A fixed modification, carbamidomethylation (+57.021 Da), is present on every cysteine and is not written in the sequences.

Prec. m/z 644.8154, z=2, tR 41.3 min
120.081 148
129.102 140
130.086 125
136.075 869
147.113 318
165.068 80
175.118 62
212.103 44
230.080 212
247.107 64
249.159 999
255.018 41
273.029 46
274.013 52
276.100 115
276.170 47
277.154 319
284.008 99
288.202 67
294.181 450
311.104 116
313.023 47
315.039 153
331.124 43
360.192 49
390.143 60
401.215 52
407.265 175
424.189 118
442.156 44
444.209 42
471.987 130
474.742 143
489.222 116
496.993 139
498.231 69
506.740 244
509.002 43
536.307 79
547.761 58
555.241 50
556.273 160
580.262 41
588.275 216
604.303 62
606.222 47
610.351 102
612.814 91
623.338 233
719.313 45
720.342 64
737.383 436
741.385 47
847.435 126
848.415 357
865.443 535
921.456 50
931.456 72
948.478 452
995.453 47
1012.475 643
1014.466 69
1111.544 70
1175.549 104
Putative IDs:
1. LYM(+15.99)QNSELFK, almost certain
Modified residues: oxidation on M3 | Theoretical neutral mass: 1287.6169 Da | Mass error: -0.5 ppm | Share of listed intensity explained: 79% | Bonds covered: 9 of 9 | Species: Homo sapiens
Assigned peaks: 120.081 [Imm-F], 129.102 [y1-H2O+], 130.086 [y1-NH3+], 136.075 [Imm-Y], 147.113 [y1+], 249.159 [a2+], 276.100 [internal M(+15.99)Q], 276.170 [y2-H2O+], 277.154 [b2+], 294.181 [y2+], 311.104 [internal YM(+15.99)], 331.124 [internal NSE], 360.192 [y6-H2O++], 390.143 [internal M(+15.99)QN], 407.265 [y3+], 424.189 [b3+], 444.209 [internal NSEL], 474.742 [y8-CH4SO++], 498.231 [y8-NH3++], 506.740 [y8++], 536.307 [y4+], 556.273 [y9-CH4SO++], 588.275 [y9++], 612.814 [parent-CH4SO++], 623.338 [y5+], 737.383 [y6+], 847.435 [y7-H2O+], 848.415 [y7-NH3+], 865.443 [y7+], 931.456 [b8-CH4SO+], 948.478 [y8-CH4SO+], 995.453 [b8+], 1012.475 [y8+], 1111.544 [y9-CH4SO+], 1175.549 [y9+]

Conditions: Sample from Homo sapiens. Fragmentation by HCD.